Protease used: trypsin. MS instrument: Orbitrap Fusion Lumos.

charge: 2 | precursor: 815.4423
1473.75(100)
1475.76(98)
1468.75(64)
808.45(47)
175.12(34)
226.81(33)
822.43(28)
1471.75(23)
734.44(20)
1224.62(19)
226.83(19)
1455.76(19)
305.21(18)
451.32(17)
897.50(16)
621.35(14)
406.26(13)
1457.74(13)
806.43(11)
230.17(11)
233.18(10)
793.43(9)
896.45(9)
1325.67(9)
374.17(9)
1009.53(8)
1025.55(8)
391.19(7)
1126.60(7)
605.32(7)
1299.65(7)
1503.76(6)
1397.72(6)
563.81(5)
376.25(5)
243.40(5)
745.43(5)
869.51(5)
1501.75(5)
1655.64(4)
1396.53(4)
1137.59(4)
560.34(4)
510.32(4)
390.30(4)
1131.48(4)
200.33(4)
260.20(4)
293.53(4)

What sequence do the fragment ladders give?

In neutral form, the 2+ precursor at m/z 815.4423 has a mass of 1628.870 Da.

y series, reading in from the C-terminus, initial value water plus a proton (19.018):
y1 175.12: +156.10 = R
y3 391.19: +216.07 = a mass that would fit D + T, or E + S
y5 605.32: +214.13 = a mass that would fit L/I + T
y7 896.45: +291.13 = a mass that would fit Q + Y
y8 1009.53: +113.08 = L/I
y9 1137.59: +128.06 = Q
y10 1224.62: +87.03 = S
Mass difference, last y ion to MH+: 405.26 = T with the terminal +304.21

b ladder from the N-terminus, baseline proton = 1.007:
b1 406.26: +405.25 = T with the terminal +304.21
b3 621.35: +215.09 = a mass that would fit N + T, or Q + S
b4 734.44: +113.09 = L/I
b5 897.50: +163.06 = Y
b6 1025.55: +128.05 = Q
b7 1126.60: +101.05 = T
b(n) 1455.76: +329.16 = a gap (residues unknown)
From the end of the b ladder to the whole peptide (MH+, less water): 156.11 = R

Joining the ladders at b 1126.60 and y 391.19: 113.09 = L/I

Sequence with mass gaps: [TMTpro]-TSQLYQTL<gap 216.07>R. I and L are not distinguished.

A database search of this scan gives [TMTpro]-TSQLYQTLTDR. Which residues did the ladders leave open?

TD accounts for the 216.07 gap (calc. 216.075).
Total: 1628.869 Da calculated, 1628.870 Da from the precursor.

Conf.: 0.99
Peak identities: y1 175.12, cleaved tag 305.21, y3-NH3 374.17, y3 391.19, b1 406.26, y5 605.32, b3 621.35, b4 734.44, precursor-H2O(2+) 806.43, a5 869.51, y7 896.45, b5 897.50, y8 1009.53, b6 1025.55, b7 1126.60, y9 1137.59, y10 1224.62, b10 1455.76